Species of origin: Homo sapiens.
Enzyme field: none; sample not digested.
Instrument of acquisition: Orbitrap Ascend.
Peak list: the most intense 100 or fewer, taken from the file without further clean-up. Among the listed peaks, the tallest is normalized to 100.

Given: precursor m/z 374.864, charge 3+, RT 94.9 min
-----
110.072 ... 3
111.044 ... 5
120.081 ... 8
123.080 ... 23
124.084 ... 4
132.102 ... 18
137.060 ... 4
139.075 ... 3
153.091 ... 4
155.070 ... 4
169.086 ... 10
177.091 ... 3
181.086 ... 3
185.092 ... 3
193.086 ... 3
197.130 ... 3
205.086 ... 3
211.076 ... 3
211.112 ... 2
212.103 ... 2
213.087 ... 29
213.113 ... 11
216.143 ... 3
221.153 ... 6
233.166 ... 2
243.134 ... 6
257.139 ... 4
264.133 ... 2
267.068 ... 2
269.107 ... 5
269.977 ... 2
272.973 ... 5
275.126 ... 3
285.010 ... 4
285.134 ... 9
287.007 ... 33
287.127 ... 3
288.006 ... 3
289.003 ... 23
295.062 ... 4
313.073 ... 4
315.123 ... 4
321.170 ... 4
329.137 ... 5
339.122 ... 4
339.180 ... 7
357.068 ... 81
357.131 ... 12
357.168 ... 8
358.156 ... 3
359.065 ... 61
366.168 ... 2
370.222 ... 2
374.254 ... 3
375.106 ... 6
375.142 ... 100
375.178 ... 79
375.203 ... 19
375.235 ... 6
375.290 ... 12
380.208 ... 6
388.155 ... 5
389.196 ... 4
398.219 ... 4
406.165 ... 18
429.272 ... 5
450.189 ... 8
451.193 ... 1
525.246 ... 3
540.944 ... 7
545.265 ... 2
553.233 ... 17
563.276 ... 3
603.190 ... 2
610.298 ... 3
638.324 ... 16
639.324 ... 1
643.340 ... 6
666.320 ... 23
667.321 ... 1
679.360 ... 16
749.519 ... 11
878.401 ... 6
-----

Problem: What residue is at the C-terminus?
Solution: The residue is leucine or isoleucine (L/I).

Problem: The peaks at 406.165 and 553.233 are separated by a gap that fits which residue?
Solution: It works out to 147.068, which fits phenylalanine (F) (residue mass 147.068).

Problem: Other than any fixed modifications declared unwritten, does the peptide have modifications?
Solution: Nope.

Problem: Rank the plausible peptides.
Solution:
  MHHFIPDLL (prob. 0.99)

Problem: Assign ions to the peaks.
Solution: 110.07 -> imm(H), 120.08 -> imm(F), 132.10 -> y1, 269.11 -> b2, 388.16 -> b3-H2O, 406.17 -> b3, 553.23 -> b4, 638.32 -> a5, 639.32 -> a5 isotope, 666.32 -> b5, 667.32 -> b5 isotope, 878.40 -> b7

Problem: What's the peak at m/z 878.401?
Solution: The ion observed at m/z 878.401 is b7. It represents the first 7 residues (MHHFIPD), charge 1+.

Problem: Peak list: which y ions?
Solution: y1.